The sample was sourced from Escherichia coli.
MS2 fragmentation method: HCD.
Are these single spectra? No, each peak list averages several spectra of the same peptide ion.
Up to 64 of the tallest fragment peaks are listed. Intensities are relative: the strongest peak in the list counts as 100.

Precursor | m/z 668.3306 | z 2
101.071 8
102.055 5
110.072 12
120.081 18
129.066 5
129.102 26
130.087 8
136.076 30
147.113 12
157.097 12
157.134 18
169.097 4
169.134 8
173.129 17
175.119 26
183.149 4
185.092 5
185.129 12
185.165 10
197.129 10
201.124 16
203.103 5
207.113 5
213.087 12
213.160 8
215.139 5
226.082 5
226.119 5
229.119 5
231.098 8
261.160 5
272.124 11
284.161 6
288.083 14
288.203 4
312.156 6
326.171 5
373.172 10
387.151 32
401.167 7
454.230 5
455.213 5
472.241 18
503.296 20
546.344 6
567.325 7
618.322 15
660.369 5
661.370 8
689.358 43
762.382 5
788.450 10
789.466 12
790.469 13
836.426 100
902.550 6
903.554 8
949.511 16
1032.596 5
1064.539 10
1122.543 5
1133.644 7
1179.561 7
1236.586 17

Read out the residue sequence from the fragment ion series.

Precursor record: m/z 668.3306 | charge 2+ | neutral mass 1334.647 Da.

Starting from water plus a proton (19.018), the y series reads from the C-terminus:
y1 175.119: +156.101 = R
y2 288.203: +113.084 = L/I
y4 503.296: +215.093 = perhaps N + T, or Q + S (order unknown)
y5 618.322: +115.026 = D
y6 689.358: +71.036 = A
y7 836.426: +147.068 = F
y8 949.511: +113.085 = L/I
y9 1064.539: +115.028 = D
y10 1179.561: +115.022 = D
y11 1236.586: +57.025 = G
Last y ion to whole peptide (MH+): 99.07 = V

b ladder as read from the N-terminus, with a proton (1.007) as the base:
b(n) 157.097: +156.090 = perhaps R, or G + V (order unknown)
b(n) 272.124: +115.027 = D
b(n) 387.151: +115.027 = D

What the steps support is VGDDLFAD<gap 215.093>LR; they leave the rest open. I and L are not distinguished.

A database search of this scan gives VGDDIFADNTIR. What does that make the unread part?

- NT: calculated 215.091, observed 215.093
The peptide's calculated mass is 1334.647 Da.

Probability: 99%
What each peak is:
120.081 → imm(F)
129.102 → a_2
157.097 → b_2
175.119 → y_1
197.129 → internal TI-H2O
201.124 → internal DI-CO
215.139 → internal TI
229.119 → internal DI
261.160 → internal IF
272.124 → b_3
288.083 → internal GDD
288.203 → y_2
387.151 → b_4
401.167 → internal GDDI
503.296 → y_4
618.322 → y_5
689.358 → y_6
836.426 → y_7
949.511 → y_8
1064.539 → y_9
1179.561 → y_10
1236.586 → y_11